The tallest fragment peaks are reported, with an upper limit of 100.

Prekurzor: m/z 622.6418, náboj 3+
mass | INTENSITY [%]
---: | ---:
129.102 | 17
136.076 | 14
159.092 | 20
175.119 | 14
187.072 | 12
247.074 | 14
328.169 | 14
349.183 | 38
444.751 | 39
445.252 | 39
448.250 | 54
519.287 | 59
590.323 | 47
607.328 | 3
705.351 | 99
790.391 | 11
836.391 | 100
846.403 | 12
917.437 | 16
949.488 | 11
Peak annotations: 175.119 -> y1 +R | 349.183 -> y3 +SS | 448.250 -> y4 +V | 519.287 -> y5 +A | 590.323 -> y6 +A | 705.351 -> y7 +D | 836.391 -> y8 +M | 445.252 -> b4 | 846.403 -> b8 | 917.437 -> b9 +A | 328.169 -> b3-H2O | 187.072 -> int AD | 247.074 -> int MD
Possible sequences: {"MTLVSQADAIMDAAVSSR": "high, 99%"}
PTMs: none
Calculated mass: 1864.9023 Da
Error: +0.7 ppm
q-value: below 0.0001
Protein match: Glutathione S-transferase family protein (PP_0335, Q88QZ9)
Position in protein: 98-115
Organism: Pseudomonas putida
Observed mass: 1864.904 Da
Order not fixed by the main ion series: M1-V4, S5-D8

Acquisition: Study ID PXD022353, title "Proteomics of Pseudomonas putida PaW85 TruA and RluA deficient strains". Sample origin: Pseudomonas putida KT2440. Sample conditions: strain: PaW85 (KT2440 isogenic); material: whole cells; genotype: rluA deletion; medium: M9 glucose + casamino acids; time: mid-log phase. Digestion: trypsin. Spectra were acquired on LTQ Orbitrap XL.